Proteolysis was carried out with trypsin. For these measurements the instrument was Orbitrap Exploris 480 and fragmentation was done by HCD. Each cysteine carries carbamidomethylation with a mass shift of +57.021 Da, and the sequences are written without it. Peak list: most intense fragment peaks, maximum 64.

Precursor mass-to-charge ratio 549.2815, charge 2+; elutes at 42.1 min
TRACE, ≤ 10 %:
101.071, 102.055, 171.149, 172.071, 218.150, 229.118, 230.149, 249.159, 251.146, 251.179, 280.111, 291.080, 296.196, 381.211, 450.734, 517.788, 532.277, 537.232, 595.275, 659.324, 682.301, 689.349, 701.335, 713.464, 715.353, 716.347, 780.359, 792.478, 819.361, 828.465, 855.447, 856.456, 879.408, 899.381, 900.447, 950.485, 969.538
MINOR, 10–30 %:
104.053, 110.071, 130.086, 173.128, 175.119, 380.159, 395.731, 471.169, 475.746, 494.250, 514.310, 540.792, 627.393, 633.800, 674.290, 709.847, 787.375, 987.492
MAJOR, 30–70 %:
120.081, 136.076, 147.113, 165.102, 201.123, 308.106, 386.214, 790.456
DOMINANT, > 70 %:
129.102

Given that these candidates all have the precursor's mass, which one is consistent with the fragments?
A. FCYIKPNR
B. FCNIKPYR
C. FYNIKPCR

Answer: A
Matches among the b and y ions: 10 for A, 6 for B and 3 for C.

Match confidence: 99%
Peak assignments: y6 790.46; immonium Y 136.08; immonium F 120.08; b2 308.11; y3 386.21; y7²⁺ 475.75; y5 627.39; y4 514.31; b3 471.17; y1 175.12; y6²⁺ 395.73; y7 950.49; a2 280.11